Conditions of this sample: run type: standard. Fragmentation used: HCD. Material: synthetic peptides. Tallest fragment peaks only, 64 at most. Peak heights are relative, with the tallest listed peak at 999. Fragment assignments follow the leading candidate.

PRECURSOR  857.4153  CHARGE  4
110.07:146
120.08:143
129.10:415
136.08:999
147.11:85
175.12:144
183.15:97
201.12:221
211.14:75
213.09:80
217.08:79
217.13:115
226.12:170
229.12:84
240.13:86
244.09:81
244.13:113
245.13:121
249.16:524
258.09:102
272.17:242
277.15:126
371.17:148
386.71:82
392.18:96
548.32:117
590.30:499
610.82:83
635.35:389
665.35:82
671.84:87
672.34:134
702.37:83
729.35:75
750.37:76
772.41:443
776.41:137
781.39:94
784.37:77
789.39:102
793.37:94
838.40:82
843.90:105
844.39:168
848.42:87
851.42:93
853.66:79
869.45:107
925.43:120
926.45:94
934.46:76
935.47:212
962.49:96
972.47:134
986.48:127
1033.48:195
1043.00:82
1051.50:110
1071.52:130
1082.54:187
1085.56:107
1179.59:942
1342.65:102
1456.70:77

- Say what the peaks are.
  {"175.12": "y1", "272.17": "y2", "548.32": "y4", "635.35": "y5", "772.41": "y6", "386.71": "y6++", "935.47": "y7", "1082.54": "y8", "1179.59": "y9", "590.30": "y9++", "1342.65": "y10", "671.84": "y10++", "1456.70": "y11", "793.37": "y12++", "843.90": "y13++", "925.43": "y14++", "1033.48": "y16++", "277.15": "b2", "392.18": "b3", "750.37": "b6", "789.39": "b13++", "1043.00": "b17++", "784.37": "y12-H2O++", "249.16": "a2", "183.15": "internal-LP-CO", "201.12": "internal-LS", "211.14": "internal-LP", "217.08": "internal-SE", "217.13": "internal-PF-CO", "244.09": "internal-EN", "244.13": "internal-DK", "245.13": "internal-PF", "258.09": "internal-PC[Carbamidomethyl]", "110.07": "imm H", "120.08": "imm F", "136.08": "imm Y", "672.34": "y10++ 13C", "844.39": "y13++ 13C"}

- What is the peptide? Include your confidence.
  IYDKTEKPC[Carbamidomethyl]LLSEYTENYPFYHSYLPR
Estimated confidence: almost certain

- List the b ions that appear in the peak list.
  b2, b3, b6, b13 and b17.